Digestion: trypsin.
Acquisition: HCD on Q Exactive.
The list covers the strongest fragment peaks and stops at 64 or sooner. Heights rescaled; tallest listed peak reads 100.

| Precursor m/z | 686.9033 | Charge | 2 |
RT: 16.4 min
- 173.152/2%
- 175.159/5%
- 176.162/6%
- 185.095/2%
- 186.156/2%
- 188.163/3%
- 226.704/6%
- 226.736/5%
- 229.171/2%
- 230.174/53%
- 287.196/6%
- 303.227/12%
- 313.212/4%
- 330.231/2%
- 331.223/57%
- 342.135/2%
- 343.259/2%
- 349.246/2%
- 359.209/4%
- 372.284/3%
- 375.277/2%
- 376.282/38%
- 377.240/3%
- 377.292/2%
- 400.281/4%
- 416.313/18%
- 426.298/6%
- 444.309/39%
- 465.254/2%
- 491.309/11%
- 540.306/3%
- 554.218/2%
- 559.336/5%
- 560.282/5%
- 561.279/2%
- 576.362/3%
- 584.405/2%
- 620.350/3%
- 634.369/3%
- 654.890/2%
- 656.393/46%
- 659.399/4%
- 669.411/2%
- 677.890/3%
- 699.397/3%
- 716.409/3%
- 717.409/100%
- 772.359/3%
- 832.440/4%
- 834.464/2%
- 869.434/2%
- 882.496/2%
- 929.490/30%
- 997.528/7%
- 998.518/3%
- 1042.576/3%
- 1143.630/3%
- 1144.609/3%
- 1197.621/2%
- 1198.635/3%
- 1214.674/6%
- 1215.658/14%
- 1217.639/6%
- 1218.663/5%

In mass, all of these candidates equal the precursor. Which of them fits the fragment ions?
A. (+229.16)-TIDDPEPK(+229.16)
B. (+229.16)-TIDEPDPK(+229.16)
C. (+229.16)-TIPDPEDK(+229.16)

The answer is C.

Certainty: 99%
Peak labels:
230.174 → cleaved tag
303.227 → a1
331.223 → b1
342.135 → internal DPE
359.209 → y4^2
376.282 → y1
377.292 → y1 13C
416.313 → a2
426.298 → b2-H2O
444.309 → b2
465.254 → y6^2
491.309 → y2
554.218 → internal PDPED
620.350 → y3
656.393 → b4
677.890 → precursor-H2O^2
699.397 → y4-H2O
717.409 → y4
832.440 → y5
882.496 → b6
929.490 → y6
997.528 → b7
998.518 → b7 13C
1042.576 → y7